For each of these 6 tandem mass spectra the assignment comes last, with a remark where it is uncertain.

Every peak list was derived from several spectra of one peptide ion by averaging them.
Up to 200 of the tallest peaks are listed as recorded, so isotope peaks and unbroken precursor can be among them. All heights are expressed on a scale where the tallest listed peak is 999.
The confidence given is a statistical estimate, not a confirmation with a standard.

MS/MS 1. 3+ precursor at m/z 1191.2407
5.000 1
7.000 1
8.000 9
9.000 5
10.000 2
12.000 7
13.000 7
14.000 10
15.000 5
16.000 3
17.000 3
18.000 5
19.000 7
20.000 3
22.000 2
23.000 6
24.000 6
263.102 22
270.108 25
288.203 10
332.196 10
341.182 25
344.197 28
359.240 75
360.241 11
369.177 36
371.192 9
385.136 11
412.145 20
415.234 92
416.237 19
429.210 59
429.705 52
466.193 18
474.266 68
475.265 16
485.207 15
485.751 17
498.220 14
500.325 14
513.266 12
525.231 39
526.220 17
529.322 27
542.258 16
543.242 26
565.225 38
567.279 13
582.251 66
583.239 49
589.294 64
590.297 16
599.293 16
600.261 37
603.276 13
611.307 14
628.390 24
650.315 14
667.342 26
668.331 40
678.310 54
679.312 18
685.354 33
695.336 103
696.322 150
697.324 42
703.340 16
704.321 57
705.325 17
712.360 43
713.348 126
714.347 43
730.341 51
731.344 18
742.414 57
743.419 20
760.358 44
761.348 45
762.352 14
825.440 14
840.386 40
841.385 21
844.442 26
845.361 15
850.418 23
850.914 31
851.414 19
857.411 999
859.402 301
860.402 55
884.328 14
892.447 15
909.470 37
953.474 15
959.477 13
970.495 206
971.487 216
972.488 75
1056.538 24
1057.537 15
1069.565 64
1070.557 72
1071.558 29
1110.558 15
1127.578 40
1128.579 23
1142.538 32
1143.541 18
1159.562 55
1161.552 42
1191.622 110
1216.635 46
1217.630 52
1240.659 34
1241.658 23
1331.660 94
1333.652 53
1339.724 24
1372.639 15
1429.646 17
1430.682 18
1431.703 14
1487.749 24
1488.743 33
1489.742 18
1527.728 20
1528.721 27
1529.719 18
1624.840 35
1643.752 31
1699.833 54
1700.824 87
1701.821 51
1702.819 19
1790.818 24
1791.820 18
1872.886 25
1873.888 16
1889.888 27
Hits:
  EAN(+0.98)NLGIPVFAIVDTN(+0.98)SDPDGVDFVIPGNDDAIR (65%)
  EANN(+0.98)LGIPVFAIVDTN(+0.98)SDPDGVDFVIPGNDDAIR (30%)
Same sequence; the site is what is uncertain.
Organism: Escherichia coli
Matched peaks for the first candidate:
857.411 y(8)
971.487 y(9) isotope
970.495 y(9)
696.322 b(7)-NH3
713.348 b(7)
695.336 b(7)-H2O
1331.660 y(12)
415.234 internal-PVFA
1700.824 y(16) isotope
359.240 y(3)
972.488 y(9) 2nd isotope
1070.557 y(10) isotope
474.266 y(4)
582.251 b(6)-H2O
1069.565 y(10)
589.294 y(5)
429.210 y(8)++
1699.833 y(16)
1217.630 y(11) isotope
429.705 y(8)++ isotope
1701.821 y(16) 2nd isotope
583.239 b(6)-NH3
1216.635 y(11)
760.358 y(7)
714.347 b(7) isotope
697.324 b(7)-NH3 isotope
840.386 y(8)-NH3
1127.578 b(11)
525.231 b(5)-H2O
600.261 b(6)
909.470 b(9)
369.177 internal-PDGV
1240.659 b(12)
1488.743 y(14) isotope
685.354 a(7)
850.914 y(16)++ isotope
1071.558 y(10) 2nd isotope
344.197 internal-PVF
543.242 b(5)
1872.886 b(18)
270.108 internal-PDG
1056.538 b(10)
1487.749 y(14)
1339.724 b(13)
1128.579 b(11) isotope
1241.658 b(12) isotope
850.418 y(16)++
263.102 internal-DF
841.385 y(8)-NH3 isotope
412.145 b(4)-H2O
851.414 y(16)++ 2nd isotope
416.237 internal-PVFA isotope
1702.819 y(16) 3rd isotope
1489.742 y(14) 2nd isotope
485.751 y(9)++
526.220 b(5)-NH3
703.340 y(6)
1873.888 b(18) isotope
475.265 y(4) isotope
590.297 y(5) isotope
1110.558 b(11)-NH3
1057.537 b(10) isotope
953.474 y(9)-NH3
892.447 b(9)-NH3
360.241 y(3) isotope
385.136 internal-DPDG
332.196 internal-FAI
288.203 y(2)

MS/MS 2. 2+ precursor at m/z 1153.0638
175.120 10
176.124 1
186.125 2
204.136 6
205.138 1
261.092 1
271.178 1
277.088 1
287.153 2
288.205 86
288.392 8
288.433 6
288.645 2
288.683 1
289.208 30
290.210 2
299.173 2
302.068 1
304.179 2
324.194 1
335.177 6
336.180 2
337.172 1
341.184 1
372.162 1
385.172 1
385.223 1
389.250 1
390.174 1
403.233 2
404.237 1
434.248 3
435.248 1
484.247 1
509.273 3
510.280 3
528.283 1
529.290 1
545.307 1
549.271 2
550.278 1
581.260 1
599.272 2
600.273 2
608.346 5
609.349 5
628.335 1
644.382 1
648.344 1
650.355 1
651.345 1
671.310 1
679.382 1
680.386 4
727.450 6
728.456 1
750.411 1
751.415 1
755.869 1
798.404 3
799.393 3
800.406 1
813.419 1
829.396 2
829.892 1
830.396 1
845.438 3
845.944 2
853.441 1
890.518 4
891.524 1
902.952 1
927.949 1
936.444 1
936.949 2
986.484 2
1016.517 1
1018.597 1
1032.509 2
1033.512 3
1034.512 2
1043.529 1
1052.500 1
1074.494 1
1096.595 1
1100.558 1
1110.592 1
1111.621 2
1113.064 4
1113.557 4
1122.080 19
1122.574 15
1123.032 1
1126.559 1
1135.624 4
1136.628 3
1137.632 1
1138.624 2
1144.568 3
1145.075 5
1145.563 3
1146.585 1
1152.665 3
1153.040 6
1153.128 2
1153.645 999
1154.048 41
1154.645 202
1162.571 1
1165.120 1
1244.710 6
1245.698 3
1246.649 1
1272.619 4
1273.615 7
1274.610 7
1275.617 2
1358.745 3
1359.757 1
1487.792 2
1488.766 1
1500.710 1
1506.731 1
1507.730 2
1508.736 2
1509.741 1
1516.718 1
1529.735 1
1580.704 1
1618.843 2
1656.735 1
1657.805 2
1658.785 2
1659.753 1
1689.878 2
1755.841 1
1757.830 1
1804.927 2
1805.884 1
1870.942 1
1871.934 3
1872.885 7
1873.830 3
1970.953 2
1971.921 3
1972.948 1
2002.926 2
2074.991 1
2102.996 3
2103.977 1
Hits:
  E(-18.01)M(+15.99)LLDAM(+15.99)ENPEKYPQLTIR (99%)
Mods: cyclisation to pyroglutamate on E1, oxidation on M2 and oxidation on M7 | Chemical formula: C100H161N25O33S2 | Organism: Escherichia coli | Order taken from the database: E1-L3, L4-D5, P10-E11, P14-L16
Matched peaks:
288.205 y(2)
175.120 y(1)
1244.710 y(10)
727.450 y(6)
1145.075 precursor-NH3++ isotope
890.518 y(7)
1358.745 y(11)
1145.563 precursor-NH3++ 2nd isotope
1245.698 y(10) isotope
1144.568 precursor-NH3++
1487.792 y(12)
728.456 y(6) isotope
271.178 y(2)-NH3
176.124 y(1) isotope
1359.757 y(11) isotope
891.524 y(7) isotope
389.250 y(3)
1018.597 y(8)
671.310 b(6)
372.162 b(3)
853.441 y(14)++

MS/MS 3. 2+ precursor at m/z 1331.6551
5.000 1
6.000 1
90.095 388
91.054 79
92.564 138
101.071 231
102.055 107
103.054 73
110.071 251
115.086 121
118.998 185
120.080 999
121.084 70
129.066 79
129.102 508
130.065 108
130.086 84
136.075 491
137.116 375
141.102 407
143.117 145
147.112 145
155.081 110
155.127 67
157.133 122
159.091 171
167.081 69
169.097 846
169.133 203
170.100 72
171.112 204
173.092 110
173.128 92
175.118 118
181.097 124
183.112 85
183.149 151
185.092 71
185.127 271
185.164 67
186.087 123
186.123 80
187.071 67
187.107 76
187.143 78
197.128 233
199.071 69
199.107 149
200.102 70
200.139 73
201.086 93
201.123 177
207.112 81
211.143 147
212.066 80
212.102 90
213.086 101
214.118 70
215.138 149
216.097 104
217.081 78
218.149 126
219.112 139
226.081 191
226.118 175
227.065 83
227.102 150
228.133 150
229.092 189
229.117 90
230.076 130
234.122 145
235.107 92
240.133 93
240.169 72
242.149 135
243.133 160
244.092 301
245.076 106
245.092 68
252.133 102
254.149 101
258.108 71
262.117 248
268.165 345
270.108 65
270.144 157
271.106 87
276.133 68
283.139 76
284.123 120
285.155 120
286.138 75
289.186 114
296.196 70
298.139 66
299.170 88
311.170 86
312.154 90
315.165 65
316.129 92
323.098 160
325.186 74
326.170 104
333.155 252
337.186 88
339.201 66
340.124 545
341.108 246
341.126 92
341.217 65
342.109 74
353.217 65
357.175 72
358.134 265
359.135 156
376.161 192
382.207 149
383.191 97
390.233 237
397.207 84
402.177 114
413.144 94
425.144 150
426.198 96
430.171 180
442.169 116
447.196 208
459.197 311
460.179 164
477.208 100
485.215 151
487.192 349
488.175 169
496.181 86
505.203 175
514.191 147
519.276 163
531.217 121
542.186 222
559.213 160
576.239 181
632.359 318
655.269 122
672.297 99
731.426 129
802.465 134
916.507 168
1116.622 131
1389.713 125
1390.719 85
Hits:
  ENNFALPAVN(+0.98)CVGTDSINAVLETAAK (99%)
Mods: deamidation on N10 | Chemical formula: C114H184N30O41S | Organism: Escherichia coli | Order taken from the database: E1-N2, L6-V12, G13-D15, S16-I17
Matched peaks:
120.080 imm(F)
340.124 b(3)-H2O
129.102 y(1)-H2O
487.192 b(4)-H2O
268.165 internal-PAV
632.359 y(6)
244.092 b(2)
358.134 b(3)
333.155 internal-NFA
341.108 b(3)-NH3
390.233 y(4)
447.196 internal-NNFA
376.161 internal-NNF
226.081 b(2)-H2O
576.239 b(5)
201.123 y(2)-NH3
505.203 b(4)
488.175 b(4)-NH3
916.507 y(9)
519.276 y(5)
559.213 b(5)-NH3
147.112 y(1)
802.465 y(8)
1116.622 y(11)
731.426 y(7)
218.149 y(2)
1389.713 y(14)
285.155 internal-NAV
289.186 y(3)
102.055 a(1)
216.097 a(2)
477.208 a(4)
672.297 b(6)-NH3
383.191 internal-PAVN(+0.98)
341.126 b(3)-H2O isotope
299.170 internal-INA
1390.719 y(14) isotope
130.086 y(1)-NH3
227.065 b(2)-NH3
286.138 internal-AVN(+0.98)
342.109 b(3)-NH3 isotope
200.139 y(2)-H2O
121.084 imm(F) isotope
245.092 b(2) isotope
353.217 internal-ALPA
315.165 internal-SIN

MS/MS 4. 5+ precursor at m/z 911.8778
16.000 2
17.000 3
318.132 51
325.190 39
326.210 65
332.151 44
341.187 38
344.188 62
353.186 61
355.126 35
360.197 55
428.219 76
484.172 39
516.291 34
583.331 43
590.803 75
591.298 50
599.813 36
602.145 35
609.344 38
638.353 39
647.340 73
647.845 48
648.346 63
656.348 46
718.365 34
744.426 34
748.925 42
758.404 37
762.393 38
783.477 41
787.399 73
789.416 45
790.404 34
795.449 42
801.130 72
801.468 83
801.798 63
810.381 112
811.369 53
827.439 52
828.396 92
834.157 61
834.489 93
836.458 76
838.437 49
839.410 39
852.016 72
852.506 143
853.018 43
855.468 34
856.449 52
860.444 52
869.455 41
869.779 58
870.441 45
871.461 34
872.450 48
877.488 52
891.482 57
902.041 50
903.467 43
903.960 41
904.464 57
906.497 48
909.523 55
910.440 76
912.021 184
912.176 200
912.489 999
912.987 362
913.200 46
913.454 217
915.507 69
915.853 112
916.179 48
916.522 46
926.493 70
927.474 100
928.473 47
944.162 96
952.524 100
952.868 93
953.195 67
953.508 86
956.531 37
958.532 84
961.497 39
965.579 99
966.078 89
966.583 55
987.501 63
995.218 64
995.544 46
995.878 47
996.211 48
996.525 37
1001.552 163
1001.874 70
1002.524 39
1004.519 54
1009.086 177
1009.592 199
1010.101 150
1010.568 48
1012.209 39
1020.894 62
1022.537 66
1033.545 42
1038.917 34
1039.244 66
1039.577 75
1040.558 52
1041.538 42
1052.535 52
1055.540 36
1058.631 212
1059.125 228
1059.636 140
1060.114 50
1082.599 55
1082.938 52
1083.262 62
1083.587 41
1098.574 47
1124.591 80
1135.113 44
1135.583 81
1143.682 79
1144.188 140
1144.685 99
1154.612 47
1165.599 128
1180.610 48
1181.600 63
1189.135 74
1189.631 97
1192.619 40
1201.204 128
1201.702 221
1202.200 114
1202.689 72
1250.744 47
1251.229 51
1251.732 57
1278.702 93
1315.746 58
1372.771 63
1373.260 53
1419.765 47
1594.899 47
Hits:
  E(-18.01)QLEDN(+0.98)VVLGTLM(+15.99)LEQDEVDGLVSGAVHTTANTIRPPLQLIK (55%)
  E(-18.01)QLEDNVVLGTLM(+15.99)LEQ(+0.98)DEVDGLVSGAVHTTANTIRPPLQLIK (35%)
Same sequence; the site is what is uncertain.
Organism: Escherichia coli
Matched peaks for the first candidate:
1059.125 y(20)++ isotope
1201.702 y(23)++ isotope
1058.631 y(20)++
1009.592 y(19)++ isotope
1009.086 y(19)++
1010.101 y(19)++ 2nd isotope
852.506 y(15)++ isotope
1059.636 y(20)++ 2nd isotope
1144.188 y(22)++ isotope
1201.204 y(23)++
1202.200 y(23)++ 2nd isotope
915.853 y(26)+++ isotope
1144.685 y(22)++ 2nd isotope
965.579 y(18)++
834.489 y(24)+++ isotope
966.078 y(18)++ isotope
801.468 y(23)+++ isotope
1143.682 y(22)++
1039.577 y(29)+++ 2nd isotope
852.016 y(15)++
801.130 y(23)+++
1202.689 y(23)++ 3rd isotope
915.507 y(26)+++
1039.244 y(29)+++ isotope
801.798 y(23)+++ 2nd isotope
1181.600 b(11)
1372.771 y(26)++
353.186 b(3)
834.157 y(24)+++
1251.732 y(24)++ 2nd isotope
966.583 y(18)++ 2nd isotope
811.369 b(7)
1373.260 y(26)++ isotope
1251.229 y(24)++ isotope
916.179 y(26)+++ 2nd isotope
1250.744 y(24)++
916.522 y(26)+++ 3rd isotope
853.018 y(15)++ 2nd isotope
783.477 y(14)++
325.190 a(3)
1038.917 y(29)+++

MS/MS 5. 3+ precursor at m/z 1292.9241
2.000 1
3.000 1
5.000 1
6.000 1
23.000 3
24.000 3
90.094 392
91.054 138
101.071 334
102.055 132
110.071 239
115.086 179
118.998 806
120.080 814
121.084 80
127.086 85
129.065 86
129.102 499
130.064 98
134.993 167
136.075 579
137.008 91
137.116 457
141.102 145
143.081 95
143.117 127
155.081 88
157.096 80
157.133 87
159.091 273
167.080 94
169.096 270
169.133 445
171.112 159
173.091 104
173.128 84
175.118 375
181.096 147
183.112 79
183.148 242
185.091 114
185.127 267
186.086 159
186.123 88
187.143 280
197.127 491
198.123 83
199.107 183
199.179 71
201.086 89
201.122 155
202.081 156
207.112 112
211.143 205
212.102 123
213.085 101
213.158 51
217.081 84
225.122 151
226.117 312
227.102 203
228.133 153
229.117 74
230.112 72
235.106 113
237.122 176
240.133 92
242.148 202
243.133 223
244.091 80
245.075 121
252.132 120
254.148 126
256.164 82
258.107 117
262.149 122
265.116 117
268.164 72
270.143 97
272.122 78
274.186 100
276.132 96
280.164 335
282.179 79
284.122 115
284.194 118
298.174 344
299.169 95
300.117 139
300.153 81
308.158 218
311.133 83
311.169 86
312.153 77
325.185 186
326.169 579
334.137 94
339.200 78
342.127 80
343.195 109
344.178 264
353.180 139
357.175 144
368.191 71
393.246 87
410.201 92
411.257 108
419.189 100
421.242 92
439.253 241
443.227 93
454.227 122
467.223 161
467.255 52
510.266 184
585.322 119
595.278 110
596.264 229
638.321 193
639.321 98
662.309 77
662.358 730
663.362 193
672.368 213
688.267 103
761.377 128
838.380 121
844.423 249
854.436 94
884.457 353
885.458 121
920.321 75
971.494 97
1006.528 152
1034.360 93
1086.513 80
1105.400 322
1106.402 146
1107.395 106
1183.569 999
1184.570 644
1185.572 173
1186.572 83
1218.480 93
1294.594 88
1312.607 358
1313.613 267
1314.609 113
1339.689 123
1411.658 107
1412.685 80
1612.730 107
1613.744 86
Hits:
  ELTIQPGCSSGQACEN(+0.98)ALPVTYSN(+0.98)VEPSDFVQTFSR (85%)
Mods: deamidation on N16 and deamidation on N24 | Chemical formula: C166H254N42O61S2 | Organism: Escherichia coli | Order taken from the database: E1-L2, I4-Q5, P6-V25, S28-D29, F30-V31, T33-F34
Matched peaks:
1183.569 y(10)
120.080 imm(F)
1184.570 y(10) isotope
326.169 b(3)-H2O
136.075 imm(Y)
175.118 y(1)
1312.607 y(11)
884.457 y(7)
298.174 internal-PVT
280.164 internal-PVT-H2O
101.071 imm(Q)
1313.613 y(11) isotope
344.178 b(3)
439.253 b(4)-H2O
243.133 b(2)
638.321 y(5)
325.185 internal-TIQ-H2O
510.266 y(4)
1185.572 y(10) 2nd isotope
225.122 b(2)-H2O
300.117 internal-PSD
102.055 a(1)
262.149 y(2)
885.458 y(7) isotope
585.322 b(5)
1314.609 y(11) 2nd isotope
343.195 internal-TIQ
411.257 internal-LPVT
639.321 y(5) isotope
1294.594 y(11)-H2O
1186.572 y(10) 3rd isotope
300.153 internal-N(+0.98)AL
121.084 imm(F) isotope
1086.513 y(9)
282.179 internal-ALP
339.200 internal-IQP

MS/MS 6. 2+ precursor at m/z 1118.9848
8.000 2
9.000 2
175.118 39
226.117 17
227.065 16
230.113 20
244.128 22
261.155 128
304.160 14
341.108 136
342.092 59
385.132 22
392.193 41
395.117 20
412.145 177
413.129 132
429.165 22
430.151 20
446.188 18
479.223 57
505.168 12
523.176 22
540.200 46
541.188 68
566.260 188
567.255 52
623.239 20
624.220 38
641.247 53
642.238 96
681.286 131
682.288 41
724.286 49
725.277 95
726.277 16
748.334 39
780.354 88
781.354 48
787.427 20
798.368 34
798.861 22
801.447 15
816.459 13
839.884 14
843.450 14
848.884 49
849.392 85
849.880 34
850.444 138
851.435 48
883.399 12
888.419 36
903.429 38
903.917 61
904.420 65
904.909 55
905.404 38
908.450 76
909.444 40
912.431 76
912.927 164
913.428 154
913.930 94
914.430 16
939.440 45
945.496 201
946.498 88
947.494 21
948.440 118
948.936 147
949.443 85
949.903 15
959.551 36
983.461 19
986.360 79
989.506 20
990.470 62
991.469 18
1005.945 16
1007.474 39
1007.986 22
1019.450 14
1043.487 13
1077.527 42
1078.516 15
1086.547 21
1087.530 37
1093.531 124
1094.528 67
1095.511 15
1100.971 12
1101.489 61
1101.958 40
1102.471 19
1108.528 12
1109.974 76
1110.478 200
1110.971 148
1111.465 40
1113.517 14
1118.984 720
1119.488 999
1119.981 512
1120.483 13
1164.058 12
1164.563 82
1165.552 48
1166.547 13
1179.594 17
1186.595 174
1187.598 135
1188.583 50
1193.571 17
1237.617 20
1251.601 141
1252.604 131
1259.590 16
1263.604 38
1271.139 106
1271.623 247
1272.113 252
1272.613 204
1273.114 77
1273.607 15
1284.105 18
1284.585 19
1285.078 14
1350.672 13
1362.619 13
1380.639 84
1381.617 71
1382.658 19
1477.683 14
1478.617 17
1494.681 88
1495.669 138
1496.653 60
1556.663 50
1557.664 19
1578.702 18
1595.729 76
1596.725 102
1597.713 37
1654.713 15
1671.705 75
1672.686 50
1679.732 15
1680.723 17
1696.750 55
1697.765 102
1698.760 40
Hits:
  E(-18.01)N(+0.98)N(+0.98)AQTTNESAGQKVDSSMNK (75%)
  E(-18.01)N(+0.98)NAQTTN(+0.98)ESAGQKVDSSMNK (20%)
Same sequence; the site is what is uncertain.
Organism: Escherichia coli
Matched peaks for the first candidate:
1119.488 precursor++ isotope
1118.984 precursor++
1119.981 precursor++ 2nd isotope
1110.478 precursor-NH3++
566.260 y(5)
912.927 y(17)++
913.428 y(17)++ isotope
1110.971 precursor-NH3++ isotope
948.936 y(18)++ isotope
1251.601 y(12)
1495.669 y(14) isotope
413.129 b(4)
1252.604 y(12) isotope
681.286 y(6)
261.155 y(2)
1093.531 y(10)
948.440 y(18)++
1596.725 y(15) isotope
642.238 b(6)
725.277 b(7)-H2O
913.930 y(17)++ 2nd isotope
1494.681 y(14)
780.354 y(7)
949.443 y(18)++ 2nd isotope
849.392 y(16)++ isotope
1380.639 y(13)
1164.563 y(11)
986.360 b(9)
1109.974 precursor-H2O++
1595.729 y(15)
908.450 y(8)
1671.705 b(16)
541.188 b(5)
1094.528 y(10) isotope
904.420 y(17)-H2O++ isotope
903.917 y(17)-H2O++
1496.653 y(14) 2nd isotope
342.092 b(3)
479.223 y(4)
904.909 y(17)-H2O++ 2nd isotope
567.255 y(5) isotope
1672.686 b(16) isotope
1556.663 b(15)
848.884 y(16)++
1165.552 y(11) isotope
781.354 y(7) isotope
939.440 y(18)-H2O++
392.193 y(3)
682.288 y(6) isotope
909.444 y(8) isotope
1111.465 precursor-NH3++ 2nd isotope
624.220 b(6)-H2O
905.404 y(17)-H2O++ 3rd isotope
1597.713 y(15) 2nd isotope
849.880 y(16)++ 2nd isotope
798.368 y(15)++
798.861 y(15)++ isotope
244.128 y(2)-NH3
523.176 b(5)-H2O
385.132 a(4)
430.151 internal-N(+0.98)N(+0.98)AQ
395.117 b(4)-H2O
230.113 internal-QT
1557.664 b(15) isotope
446.188 internal-TTNE
1578.702 y(15)-NH3
1680.723 y(16)-NH3 isotope
1005.945 y(19)++
914.430 y(17)++ 3rd isotope
227.065 b(2)
726.277 b(7)-H2O isotope
1679.732 y(16)-NH3
839.884 y(16)-H2O++
1120.483 precursor++ 3rd isotope
1362.619 y(13)-H2O
1166.547 y(11) 2nd isotope

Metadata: Taxonomy: Escherichia coli. Peptide fragmentation: HCD.